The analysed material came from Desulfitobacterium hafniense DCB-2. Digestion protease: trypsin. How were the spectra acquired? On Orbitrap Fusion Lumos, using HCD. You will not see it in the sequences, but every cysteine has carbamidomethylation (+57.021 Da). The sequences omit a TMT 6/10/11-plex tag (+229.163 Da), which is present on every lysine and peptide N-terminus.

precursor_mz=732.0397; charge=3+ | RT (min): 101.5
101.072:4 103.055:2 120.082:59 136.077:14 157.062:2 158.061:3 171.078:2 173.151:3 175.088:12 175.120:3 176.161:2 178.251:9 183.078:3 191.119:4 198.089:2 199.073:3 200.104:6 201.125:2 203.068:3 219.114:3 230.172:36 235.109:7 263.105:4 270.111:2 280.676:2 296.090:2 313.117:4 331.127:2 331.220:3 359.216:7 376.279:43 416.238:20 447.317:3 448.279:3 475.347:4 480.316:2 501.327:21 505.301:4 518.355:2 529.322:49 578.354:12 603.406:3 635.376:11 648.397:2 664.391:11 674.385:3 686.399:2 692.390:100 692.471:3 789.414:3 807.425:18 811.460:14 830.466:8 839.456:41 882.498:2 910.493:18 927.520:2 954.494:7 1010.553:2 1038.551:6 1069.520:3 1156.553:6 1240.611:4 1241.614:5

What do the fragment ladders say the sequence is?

In neutral form, the 3+ precursor at m/z 732.0397 has a mass of 2193.097 Da.

y series, read from the C-terminus, starting from water plus a proton (19.018):
y1 376.279: +357.261 = K(+229.16)
y? 578.354: +202.075 = a gap, perhaps A + M, or D + S
y? 635.376: +57.022 = G
y? 807.425: +172.049 = a gap, perhaps D + G
y? 954.494: +147.069 = F
y? 1069.520: +115.026 = D
y? 1156.553: +87.033 = S
From: last y ion; to: whole peptide (MH+); difference: 1037.55 = an unread stretch

b series, N-terminal residue first, counted from a proton (1.007):
b1 359.216: +358.209 = E with the terminal +229.16
b2 416.238: +57.022 = G
b3 529.322: +113.084 = L/I
b4 692.390: +163.068 = Y
b5 839.456: +147.066 = F
b6 910.493: +71.037 = A
b7 1038.551: +128.058 = Q
b9 1240.611: +202.060 = a gap, perhaps A + M, or D + S

What the steps support is EGLYFAQSDF<172.049>G<202.075>K; they leave the rest open. L stands for leucine or isoleucine, which have the same mass.

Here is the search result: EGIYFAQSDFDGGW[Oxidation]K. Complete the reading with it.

- DG: calculated 172.048, observed 172.049
- W[Oxidation]: calculated 202.074, observed 202.075
Whole peptide: calculated 2193.078 Da, measured 2193.097.

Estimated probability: 90%
Fragment ions: 376.279: y(1)+ +K; 578.354: y(2)+ +W[Oxidation]; 635.376: y(3)+ +G; 807.425: y(5)+ +DG; 954.494: y(6)+ +F; 1069.520: y(7)+ +D; 1156.553: y(8)+ +S; 359.216: b(1)+ +E; 416.238: b(2)+ +G; 529.322: b(3)+ +I; 692.390: b(4)+ +Y; 839.456: b(5)+ +F; 910.493: b(6)+ +A; 1038.551: b(7)+ +Q; 1240.611: b(9)+ +SD; 674.385: y(4)-H2O+; 789.414: y(5)-H2O+; 331.220: a(1)+; 501.327: a(3)+; 664.391: a(4)+; 811.460: a(5)+; 882.498: a(6)+; 1010.553: a(7)+; 191.119: FA-CO internal; 200.104: AQ internal; 203.068: SD internal; 219.114: FA internal; 235.109: DF-CO internal; 263.105: DF internal; 313.117: QSD-H2O internal; 331.127: QSD internal; 101.072: immonium Q; 120.082: immonium F; 136.077: immonium Y; 230.172: intact tag; 1241.614: b(9)+ iso1